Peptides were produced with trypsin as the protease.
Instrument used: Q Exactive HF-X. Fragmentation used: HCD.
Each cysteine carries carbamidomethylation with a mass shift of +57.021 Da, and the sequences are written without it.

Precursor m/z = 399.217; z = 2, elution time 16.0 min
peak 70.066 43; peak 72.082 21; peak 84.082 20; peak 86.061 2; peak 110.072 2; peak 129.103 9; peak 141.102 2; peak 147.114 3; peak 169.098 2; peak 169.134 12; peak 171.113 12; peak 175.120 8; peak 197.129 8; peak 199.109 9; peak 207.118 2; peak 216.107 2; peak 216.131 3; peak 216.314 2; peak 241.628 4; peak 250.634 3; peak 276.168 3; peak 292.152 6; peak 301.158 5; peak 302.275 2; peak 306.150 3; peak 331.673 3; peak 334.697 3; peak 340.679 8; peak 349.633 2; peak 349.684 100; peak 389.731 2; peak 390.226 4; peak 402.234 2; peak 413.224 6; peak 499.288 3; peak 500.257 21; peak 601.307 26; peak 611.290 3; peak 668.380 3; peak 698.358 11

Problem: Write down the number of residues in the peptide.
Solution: A total of 7 residues.

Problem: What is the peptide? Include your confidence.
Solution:
1. VPTSHTR (confident)

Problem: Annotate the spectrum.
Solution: {"175.120": "y1", "276.168": "y2", "413.224": "y3", "500.257": "y4", "250.634": "y4++", "601.307": "y5", "301.158": "y5++", "698.358": "y6", "349.684": "y6++", "197.129": "b2", "241.628": "y4-H2O++", "292.152": "y5-H2O++", "340.679": "y6-H2O++", "169.134": "a2", "171.113": "internal PT-CO", "199.109": "internal PT", "70.066": "imm(P)", "72.082": "imm(V)", "110.072": "imm(H)"}

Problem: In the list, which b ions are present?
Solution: b2.